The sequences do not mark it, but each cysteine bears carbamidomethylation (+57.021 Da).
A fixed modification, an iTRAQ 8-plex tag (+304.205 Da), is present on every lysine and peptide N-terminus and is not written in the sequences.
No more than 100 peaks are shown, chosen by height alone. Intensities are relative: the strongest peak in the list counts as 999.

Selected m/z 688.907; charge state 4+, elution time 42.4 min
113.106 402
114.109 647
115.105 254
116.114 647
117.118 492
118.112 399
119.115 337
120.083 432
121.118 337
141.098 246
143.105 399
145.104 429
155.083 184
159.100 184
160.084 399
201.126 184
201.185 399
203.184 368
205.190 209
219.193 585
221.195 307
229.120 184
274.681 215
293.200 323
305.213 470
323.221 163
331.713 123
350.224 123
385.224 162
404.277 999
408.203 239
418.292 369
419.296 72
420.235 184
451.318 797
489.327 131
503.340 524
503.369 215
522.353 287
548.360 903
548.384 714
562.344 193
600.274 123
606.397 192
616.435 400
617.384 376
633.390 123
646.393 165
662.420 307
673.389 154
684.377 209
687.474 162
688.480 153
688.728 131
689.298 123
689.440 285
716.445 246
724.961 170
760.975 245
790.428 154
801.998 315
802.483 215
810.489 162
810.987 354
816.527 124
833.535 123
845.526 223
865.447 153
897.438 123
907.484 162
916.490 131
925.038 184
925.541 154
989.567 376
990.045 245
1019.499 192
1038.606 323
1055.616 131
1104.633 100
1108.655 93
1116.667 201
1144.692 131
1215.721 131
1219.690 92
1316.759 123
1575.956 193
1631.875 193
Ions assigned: y1 +K 451.318, y2 +P 548.360, y3 +N 662.420, y3^2 331.713, b1 +V 404.277, b2 +V 503.340, b3 +I 616.435, b5 +AE 816.527, b8^2 +KEA 724.961, b10^2 +AT 810.987, b12^2 +VE 925.038, b13^2 +E 989.567, b8-NH3^2 716.445, b10-H2O^2 801.998, b10-NH3^2 802.483, internal-AEK 633.390, whole tag 305.213, tag reporter 113.106, tag reporter 114.109, tag reporter 115.105, tag reporter 116.114, tag reporter 117.118, tag reporter 118.112, tag reporter 119.115, tag reporter 121.118, b12^2+i 925.541
Hits:
1. VVIAEKEAATVEELNPK [99%]
Source protein: Nucleosome assembly protein 1-like 4 (Nap1l4, Q78ZA7)
Residues: 141-157
Species: Mus musculus
Observed mass: 2751.599 Da

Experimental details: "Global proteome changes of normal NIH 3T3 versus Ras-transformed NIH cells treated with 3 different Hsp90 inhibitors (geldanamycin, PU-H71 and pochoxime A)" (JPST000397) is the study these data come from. The sample is from Mus musculus. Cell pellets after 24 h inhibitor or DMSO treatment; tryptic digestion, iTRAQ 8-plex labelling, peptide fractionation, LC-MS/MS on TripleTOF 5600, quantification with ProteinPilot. Conditions of this sample: material: cultured fibroblast cells; time: 24 h treatment; medium: DMEM with 10% fetal bovine serum; mixed in run: normal NIH-3T3 and Ras-transformed NIH-3T3 cells treated with vehicle (DMSO), geldanamycin, PU-H71 or pochoxime A. The digest was prepared with trypsin. These spectra were measured on TripleTOF 5600.